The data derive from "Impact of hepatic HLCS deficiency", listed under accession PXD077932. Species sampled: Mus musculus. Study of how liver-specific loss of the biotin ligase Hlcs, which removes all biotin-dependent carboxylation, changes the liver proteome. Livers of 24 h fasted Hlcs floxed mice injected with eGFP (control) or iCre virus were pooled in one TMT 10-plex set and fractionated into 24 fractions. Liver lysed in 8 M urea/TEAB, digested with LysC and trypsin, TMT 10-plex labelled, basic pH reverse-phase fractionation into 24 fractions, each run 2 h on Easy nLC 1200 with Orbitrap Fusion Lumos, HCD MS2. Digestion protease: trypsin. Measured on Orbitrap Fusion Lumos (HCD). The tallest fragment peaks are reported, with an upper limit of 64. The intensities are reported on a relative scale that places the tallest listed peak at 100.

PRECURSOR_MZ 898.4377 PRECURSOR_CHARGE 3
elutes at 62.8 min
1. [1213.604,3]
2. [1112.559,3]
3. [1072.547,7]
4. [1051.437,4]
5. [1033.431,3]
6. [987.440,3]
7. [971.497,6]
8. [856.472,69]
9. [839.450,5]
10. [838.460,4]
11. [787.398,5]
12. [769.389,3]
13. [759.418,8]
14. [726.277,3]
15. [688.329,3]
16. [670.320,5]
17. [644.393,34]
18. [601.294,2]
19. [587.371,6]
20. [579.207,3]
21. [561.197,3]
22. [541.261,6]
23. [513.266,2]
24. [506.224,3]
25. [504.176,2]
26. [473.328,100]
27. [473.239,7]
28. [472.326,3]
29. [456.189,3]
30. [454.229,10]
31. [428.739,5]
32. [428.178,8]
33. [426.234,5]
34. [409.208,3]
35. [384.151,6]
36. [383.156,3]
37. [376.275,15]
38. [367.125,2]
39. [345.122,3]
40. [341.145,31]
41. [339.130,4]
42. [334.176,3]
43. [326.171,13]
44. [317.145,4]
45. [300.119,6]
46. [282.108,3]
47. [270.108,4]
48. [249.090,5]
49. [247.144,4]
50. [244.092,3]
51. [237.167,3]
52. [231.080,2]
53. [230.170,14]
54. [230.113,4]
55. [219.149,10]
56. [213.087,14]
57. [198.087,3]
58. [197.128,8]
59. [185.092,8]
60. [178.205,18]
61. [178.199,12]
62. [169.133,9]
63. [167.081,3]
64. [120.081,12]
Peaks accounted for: imm. F at 120.08, internal SP-H2O at 167.08, internal PV-CO at 169.13, internal SP at 185.09, internal PV at 197.13, internal PD at 213.09, a_2 at 219.15, whole tag at 230.17, internal TM(+15.99)-H2O at 231.08, y_2^2 at 237.17, internal DQ at 244.09, b_2 at 247.14, internal TM(+15.99) at 249.09, internal PDG at 270.11, internal SPD-H2O at 282.11, internal SPD at 300.12, internal PVE at 326.17, b_3 at 334.18, internal PDQ at 341.15, y_1 at 376.28, internal PDGN at 384.15, internal SPDQ at 428.18, y_6^2 at 428.74, internal PDQL at 454.23, internal PVEF at 473.24, y_2 at 473.33, y_3 at 587.37, y_9-H2O^2 at 601.29, y_4 at 644.39, y_5 at 759.42, b_7-H2O at 769.39, b_7 at 787.40, y_6-H2O at 838.46, y_6-NH3 at 839.45, y_6 at 856.47, y_7 at 971.50, y_8 at 1072.55, b_10 at 1112.56
Matches:
- FVSPDQLPVEFGGTM(+15.99)TDPDGNPK(+229.16), probability 99%
Molecular formula: C116[13C]4H182N27[15N]O40S
Theoretical neutral mass: 2692.2893 Da
Precursor error: +0.7 ppm
Matched intensity: 81%
Backbone bonds with an ion: 12 of 22
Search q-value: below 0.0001
Measured neutral mass: 2692.291 Da
Residues the ladder does not order: F1-V2, P4-L7, P8-E10, F11-M15